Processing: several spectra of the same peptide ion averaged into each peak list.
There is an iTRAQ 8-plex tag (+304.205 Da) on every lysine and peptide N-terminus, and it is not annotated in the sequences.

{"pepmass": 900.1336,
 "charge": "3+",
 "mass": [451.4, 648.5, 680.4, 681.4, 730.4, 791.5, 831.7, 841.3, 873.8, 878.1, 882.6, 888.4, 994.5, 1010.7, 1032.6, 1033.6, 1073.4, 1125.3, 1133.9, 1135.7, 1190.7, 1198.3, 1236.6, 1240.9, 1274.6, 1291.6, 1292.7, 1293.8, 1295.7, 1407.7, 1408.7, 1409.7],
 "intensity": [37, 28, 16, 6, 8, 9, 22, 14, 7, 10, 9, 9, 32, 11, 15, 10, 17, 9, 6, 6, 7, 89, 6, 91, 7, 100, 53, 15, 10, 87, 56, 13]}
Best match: SLPEAVMMMIPEAWQNDK
Match confidence: high
Lower-ranked matches: n/a
Matched intensity: 52%
Taxon: Arabidopsis thaliana
Peak labels: 451.4 -> y1; 680.4 -> y3; 681.4 -> y3 M+1; 994.5 -> y5; 1032.6 -> b7; 1033.6 -> b7 M+1; 1135.7 -> a8; 1274.6 -> y8-NH3; 1291.6 -> y8; 1292.7 -> y8 M+1; 1407.7 -> b10; 1408.7 -> b10 M+1

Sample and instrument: The sample is from Arabidopsis thaliana. MS/MS fragmentation: CID. Fragments were measured at unit resolution, so match them within 0.5 m/z.